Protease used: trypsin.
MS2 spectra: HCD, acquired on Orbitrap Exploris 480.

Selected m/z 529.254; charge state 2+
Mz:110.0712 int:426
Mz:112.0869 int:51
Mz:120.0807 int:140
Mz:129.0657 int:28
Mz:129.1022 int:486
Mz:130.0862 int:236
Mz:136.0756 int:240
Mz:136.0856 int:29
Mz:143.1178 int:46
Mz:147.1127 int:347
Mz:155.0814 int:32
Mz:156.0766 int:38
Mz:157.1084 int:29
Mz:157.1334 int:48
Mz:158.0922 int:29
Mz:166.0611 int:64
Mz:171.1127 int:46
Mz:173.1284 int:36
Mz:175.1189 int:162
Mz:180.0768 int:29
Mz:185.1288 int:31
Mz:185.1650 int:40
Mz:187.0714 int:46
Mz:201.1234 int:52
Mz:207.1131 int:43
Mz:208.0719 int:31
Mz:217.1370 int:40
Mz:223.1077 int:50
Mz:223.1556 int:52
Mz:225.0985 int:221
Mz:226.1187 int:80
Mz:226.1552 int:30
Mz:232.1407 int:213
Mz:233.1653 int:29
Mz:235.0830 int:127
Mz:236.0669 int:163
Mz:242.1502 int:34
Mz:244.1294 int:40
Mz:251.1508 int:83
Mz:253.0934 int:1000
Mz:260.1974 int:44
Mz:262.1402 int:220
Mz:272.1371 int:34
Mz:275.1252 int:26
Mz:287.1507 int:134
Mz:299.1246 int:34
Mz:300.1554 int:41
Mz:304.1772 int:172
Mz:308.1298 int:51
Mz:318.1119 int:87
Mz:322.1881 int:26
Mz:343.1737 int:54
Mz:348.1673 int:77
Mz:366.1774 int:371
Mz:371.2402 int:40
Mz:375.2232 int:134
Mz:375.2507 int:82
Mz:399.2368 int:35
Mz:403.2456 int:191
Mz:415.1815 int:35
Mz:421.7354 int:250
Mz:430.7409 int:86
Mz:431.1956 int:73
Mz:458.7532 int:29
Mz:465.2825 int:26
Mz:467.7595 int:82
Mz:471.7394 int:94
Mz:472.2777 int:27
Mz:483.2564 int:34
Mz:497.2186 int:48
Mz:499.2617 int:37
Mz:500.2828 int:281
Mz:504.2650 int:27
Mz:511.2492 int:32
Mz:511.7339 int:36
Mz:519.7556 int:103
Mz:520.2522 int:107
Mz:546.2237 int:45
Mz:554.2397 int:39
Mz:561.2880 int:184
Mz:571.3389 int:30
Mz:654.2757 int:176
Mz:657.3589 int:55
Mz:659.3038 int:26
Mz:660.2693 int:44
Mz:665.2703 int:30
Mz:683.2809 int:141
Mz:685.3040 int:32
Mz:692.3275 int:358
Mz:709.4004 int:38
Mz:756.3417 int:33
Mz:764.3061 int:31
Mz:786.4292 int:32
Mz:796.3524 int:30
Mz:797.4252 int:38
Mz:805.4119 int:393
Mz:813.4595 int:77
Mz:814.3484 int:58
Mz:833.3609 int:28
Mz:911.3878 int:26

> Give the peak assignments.
y1 (147.1127) | y2 (262.1402) | y3 (375.2232) | y4 (504.2650) | y5 (561.2880) | y6 (692.3275) | y7 (805.4119) | y8++ (471.7394) | b2 (253.0934) | b3 (366.1774) | b4 (497.2186) | b5 (554.2397) | b6 (683.2809) | b8 (911.3878) | y1-H2O (129.1022) | y1-NH3 (130.0862) | y2-H2O (244.1294) | b2-H2O (235.0830) | b3-H2O (348.1673) | b6-H2O (665.2703) | a2 (225.0985) | prec-H2O++ (520.2522) | internal GE (187.0714) | internal HL-CO (223.1556) | internal HL (251.1508) | internal GEL (300.1554) | internal MGE (318.1119) | internal GELD (415.1815) | internal LMGE (431.1956) | imm. H (110.0712)

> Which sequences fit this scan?
DHLMGELDK (confident)

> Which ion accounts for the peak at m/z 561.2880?
The m/z 561.2880 peak is y5, meaning the last 5 residues (GELDK), charge 1+.

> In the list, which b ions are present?
b2, b3, b4, b5, b6 and b8.

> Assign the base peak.
What appears at m/z 253.0934 is b2, namely the first 2 residues (DH), charge 1+.